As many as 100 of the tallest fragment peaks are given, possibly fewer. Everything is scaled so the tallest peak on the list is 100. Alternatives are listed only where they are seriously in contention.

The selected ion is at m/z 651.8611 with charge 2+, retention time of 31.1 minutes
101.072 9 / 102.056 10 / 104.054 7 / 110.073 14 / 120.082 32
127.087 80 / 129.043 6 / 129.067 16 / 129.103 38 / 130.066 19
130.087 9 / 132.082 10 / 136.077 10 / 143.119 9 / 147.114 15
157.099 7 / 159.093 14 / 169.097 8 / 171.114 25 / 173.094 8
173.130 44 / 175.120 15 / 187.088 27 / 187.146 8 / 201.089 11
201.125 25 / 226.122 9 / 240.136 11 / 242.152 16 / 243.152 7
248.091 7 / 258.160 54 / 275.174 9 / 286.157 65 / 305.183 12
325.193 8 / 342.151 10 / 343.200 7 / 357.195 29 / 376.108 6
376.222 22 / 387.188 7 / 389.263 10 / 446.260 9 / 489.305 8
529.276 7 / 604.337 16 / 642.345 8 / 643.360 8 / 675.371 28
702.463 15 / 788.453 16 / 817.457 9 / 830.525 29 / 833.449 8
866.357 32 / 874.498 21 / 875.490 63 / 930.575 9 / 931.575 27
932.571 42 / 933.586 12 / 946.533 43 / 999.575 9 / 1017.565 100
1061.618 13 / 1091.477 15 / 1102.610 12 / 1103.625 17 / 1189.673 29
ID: VWAASLADIAGTK (prob. 99%)
Mods: none
Chemical formula: C59H95N15O18
Theoretical neutral mass: 1301.6980 Da
Mass error: +7.4 ppm
Explained intensity: 41%
Bonds covered: 10 of 12
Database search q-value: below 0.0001
Order taken from the database: V1-W2, G11-T12
Fragment annotation:
- 147.114: y1
- 305.183: y3
- 376.222: y4
- 489.305: y5
- 604.337: y6
- 675.371: y7
- 788.453: y8
- 875.490: y9
- 946.533: y10
- 1017.565: y11
- 286.157: b2
- 357.195: b3
- 129.103: y1-H2O
- 130.087: y1-NH3
- 258.160: a2
- 242.152: int. IAG
- 343.200: int. AASL
- 387.188: int. SLAD
- 159.093: W immonium

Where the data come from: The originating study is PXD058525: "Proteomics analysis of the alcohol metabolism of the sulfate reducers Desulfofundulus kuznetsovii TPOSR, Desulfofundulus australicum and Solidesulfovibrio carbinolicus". The sample: material: cells; genotype: wild type; treatment: electron donor: ethanol; dose: 20 mM; medium: sulfate basal medium with cobalt and vitamin B12; time: mid-exponential phase. The proteins underwent trypsin digestion. These are HCD spectra acquired on Orbitrap Exploris 480.